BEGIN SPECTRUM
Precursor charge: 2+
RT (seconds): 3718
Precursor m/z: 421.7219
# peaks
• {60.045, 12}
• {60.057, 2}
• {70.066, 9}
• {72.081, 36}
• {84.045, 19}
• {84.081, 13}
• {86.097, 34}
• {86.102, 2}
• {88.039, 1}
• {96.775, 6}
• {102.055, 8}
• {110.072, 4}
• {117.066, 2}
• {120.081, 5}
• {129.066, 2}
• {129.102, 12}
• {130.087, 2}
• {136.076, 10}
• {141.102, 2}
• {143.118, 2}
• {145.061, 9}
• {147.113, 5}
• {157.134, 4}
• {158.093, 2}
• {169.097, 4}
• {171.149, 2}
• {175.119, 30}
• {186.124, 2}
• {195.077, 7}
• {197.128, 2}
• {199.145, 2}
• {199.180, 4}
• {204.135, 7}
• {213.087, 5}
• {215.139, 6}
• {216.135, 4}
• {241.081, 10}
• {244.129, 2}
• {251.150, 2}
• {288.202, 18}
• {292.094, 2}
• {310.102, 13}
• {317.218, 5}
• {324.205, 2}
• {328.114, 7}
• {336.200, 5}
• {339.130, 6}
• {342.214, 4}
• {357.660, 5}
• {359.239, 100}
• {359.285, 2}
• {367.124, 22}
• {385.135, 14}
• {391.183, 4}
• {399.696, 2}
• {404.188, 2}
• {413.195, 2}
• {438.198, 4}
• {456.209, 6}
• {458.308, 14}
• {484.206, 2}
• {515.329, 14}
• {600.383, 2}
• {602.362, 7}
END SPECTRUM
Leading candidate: [Gln->pyro-Glu]-QESGVALR
Estimated confidence: confident
Modifications: cyclisation to pyroglutamate on the N-terminus; Formula: C35H59N11O13; Calculated monoisotopic mass: 841.4294 Da; Stretches of unproven order: Q1-E2
Peak identities: y3 = 359.24 | V immonium = 72.08 | L/I immonium = 86.10 | y1 = 175.12 | b4-H2O = 367.12 | a1 = 84.05 | y2 = 288.20 | y4 = 458.31 | b4 = 385.14 | y5 = 515.33 | b3-H2O = 310.10 | S immonium = 60.05 | b2 = 241.08 | internal SG = 145.06 | E immonium = 102.06 | b3 = 328.11 | y6 = 602.36 | a5 = 456.21 | a2 = 213.09 | y3-NH3 = 342.21 | internal SG-CO = 117.07 | b5 = 484.21 | internal SGV = 244.13 | y1-NH3 = 158.09

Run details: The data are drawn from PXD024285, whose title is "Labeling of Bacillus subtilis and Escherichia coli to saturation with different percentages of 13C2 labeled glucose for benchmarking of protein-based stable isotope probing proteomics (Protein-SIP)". Species listed for the study: Escherichia coli and Bacillus subtilis subsp. subtilis 6051-HGW. Digest: trypsin. Fragment spectra were generated by HCD and measured on Q Exactive Plus.